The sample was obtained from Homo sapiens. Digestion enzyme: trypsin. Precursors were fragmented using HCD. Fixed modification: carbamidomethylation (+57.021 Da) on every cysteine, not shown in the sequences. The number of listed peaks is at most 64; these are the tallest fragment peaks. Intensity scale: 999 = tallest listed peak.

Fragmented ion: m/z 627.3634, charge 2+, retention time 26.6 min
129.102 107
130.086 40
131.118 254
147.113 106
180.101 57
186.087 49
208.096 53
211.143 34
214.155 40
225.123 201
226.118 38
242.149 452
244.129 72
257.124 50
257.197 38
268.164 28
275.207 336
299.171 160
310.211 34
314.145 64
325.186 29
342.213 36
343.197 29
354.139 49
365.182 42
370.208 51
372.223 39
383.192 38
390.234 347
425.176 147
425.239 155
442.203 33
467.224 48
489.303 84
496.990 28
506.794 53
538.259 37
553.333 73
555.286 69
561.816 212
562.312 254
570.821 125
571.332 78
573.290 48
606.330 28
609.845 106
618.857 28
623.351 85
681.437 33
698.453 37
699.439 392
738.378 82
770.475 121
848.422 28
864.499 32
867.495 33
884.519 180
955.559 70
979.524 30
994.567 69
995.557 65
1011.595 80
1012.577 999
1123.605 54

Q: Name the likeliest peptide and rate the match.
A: IQGANAPLVN(+0.98)KK, 99%

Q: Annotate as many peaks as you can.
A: 1012.577 = y(10) | 242.149 = b(2) | 699.439 = y(6) | 390.234 = y(3) | 275.207 = y(2) | 562.312 = y(11)-NH3^2 | 225.123 = b(2)-NH3 | 884.519 = y(8) | 299.171 = b(3) | 425.239 = internal PLVN(+0.98) | 570.821 = y(11)^2 | 770.475 = y(7) | 129.102 = y(1)-H2O | 147.113 = y(1) | 489.303 = y(4) | 553.333 = internal PLVN(+0.98)K | 244.129 = internal N(+0.98)K | 955.559 = y(9) | 555.286 = b(6) | 995.557 = y(10)-NH3 | 314.145 = internal GANA | 1123.605 = y(11)-NH3 | 506.794 = y(10)^2 | 370.208 = b(4) | 257.124 = internal QGA | 186.087 = internal QG | 467.224 = b(5)-NH3 | 214.155 = a(2) | 130.086 = y(1)-NH3 | 372.223 = y(3)-H2O | 257.197 = y(2)-H2O | 538.259 = b(6)-NH3 | 342.213 = a(4) | 211.143 = internal PL | 310.211 = internal PLV | 867.495 = y(8)-NH3 | 864.499 = b(9) | 979.524 = b(10) | 343.197 = internal VN(+0.98)K

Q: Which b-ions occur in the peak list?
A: b2, b3, b4, b6, b9 and b10.

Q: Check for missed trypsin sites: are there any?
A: Total missed: 1 (after K11).

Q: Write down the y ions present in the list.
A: y1, y2, y3, y4, y6, y7, y8, y9, y10 and y11.

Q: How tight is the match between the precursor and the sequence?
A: The calculated m/z comes out at 627.3642, for an error of -1.3 ppm.